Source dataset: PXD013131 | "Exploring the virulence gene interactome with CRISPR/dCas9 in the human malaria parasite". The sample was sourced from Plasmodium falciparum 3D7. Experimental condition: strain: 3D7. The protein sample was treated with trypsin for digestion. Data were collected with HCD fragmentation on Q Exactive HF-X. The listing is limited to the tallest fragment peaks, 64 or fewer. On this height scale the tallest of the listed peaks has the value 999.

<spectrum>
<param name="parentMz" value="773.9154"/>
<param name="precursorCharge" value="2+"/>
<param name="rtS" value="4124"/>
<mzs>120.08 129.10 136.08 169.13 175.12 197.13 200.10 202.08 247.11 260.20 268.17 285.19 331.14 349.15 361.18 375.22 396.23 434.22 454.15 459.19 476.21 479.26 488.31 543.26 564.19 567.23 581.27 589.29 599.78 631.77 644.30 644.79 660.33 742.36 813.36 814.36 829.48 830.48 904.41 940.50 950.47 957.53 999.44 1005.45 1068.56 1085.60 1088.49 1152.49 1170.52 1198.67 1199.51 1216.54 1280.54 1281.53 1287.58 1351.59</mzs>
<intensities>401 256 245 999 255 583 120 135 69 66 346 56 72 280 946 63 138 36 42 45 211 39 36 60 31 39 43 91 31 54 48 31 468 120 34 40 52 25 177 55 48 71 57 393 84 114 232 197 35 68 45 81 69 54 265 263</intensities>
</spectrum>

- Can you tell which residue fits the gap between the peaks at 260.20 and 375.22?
  The separation is 115.02, consistent with aspartate (D) at residue mass 115.03.

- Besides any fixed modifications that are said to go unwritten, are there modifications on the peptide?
  No modification to report.

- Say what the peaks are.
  [(260.20, "y2"), (375.22, "y3"), (488.31, "y4"), (829.48, "y7"), (957.53, "y8"), (479.26, "y8++"), (1085.60, "y9"), (1198.67, "y10"), (202.08, "b2"), (349.15, "b3"), (129.10, "y1-H2O"), (940.50, "y8-NH3"), (1068.56, "y9-NH3"), (331.14, "b3-H2O"), (120.08, "F immonium")]

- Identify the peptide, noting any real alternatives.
  1. NSFIQQNNLLDLK | 0.99

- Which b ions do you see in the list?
  b2 and b3.

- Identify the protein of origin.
  non-specific serine/threonine protein kinase (PF3D7_0708300, Q8IC06), residues 127 to 139.

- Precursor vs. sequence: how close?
  The theoretical m/z is 773.9148, which gives an error of +0.7 ppm.

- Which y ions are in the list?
  y2, y3, y4, y7, y8, y9 and y10.